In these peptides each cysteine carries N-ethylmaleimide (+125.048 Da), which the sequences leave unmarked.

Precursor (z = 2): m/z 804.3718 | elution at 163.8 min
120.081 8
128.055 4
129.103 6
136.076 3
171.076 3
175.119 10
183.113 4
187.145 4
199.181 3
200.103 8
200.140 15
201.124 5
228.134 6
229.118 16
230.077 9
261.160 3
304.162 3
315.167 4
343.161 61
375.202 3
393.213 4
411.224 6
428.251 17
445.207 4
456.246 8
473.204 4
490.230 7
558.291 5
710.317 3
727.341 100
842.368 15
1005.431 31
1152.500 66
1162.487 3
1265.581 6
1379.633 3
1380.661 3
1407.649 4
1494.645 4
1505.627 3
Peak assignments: y1+ +R 175.119, y2+ +E 304.162, y5+ +PYY 727.341, y6+ +D 842.368, y7+ +Y 1005.431, y8+ +F 1152.500, y9+ +I 1265.581, y10+ +N 1379.633, y11+ +D 1494.645, b2+ +ID 229.118, b3+ +N 343.161, b4+ +I 456.246, y5-NH3+ 710.317, a2+ 201.124, a3+ 315.167, a4+ 428.251, internal-NI-CO 200.140, internal-NI 228.134, internal-DN 230.077, internal-IF 261.160, internal-NIF 375.202, internal-DNIF 490.230, Imm-F 120.081, Imm-Y 136.076
Assignment: IDNIFYDPYYER (near certain)
Elemental formula: C76H102N16O23 | Observed mass: 1606.729 Da | Residues whose order the peaks leave open: P8-Y10

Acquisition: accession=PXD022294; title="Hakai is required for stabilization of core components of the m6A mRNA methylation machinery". The sample was obtained from Drosophila melanogaster. Sample details: strain: S2R+; material: cells; genotype: control knockdown (lacZ dsRNA). The proteins underwent trypsin digestion. Instrument: Q Exactive Plus, HCD.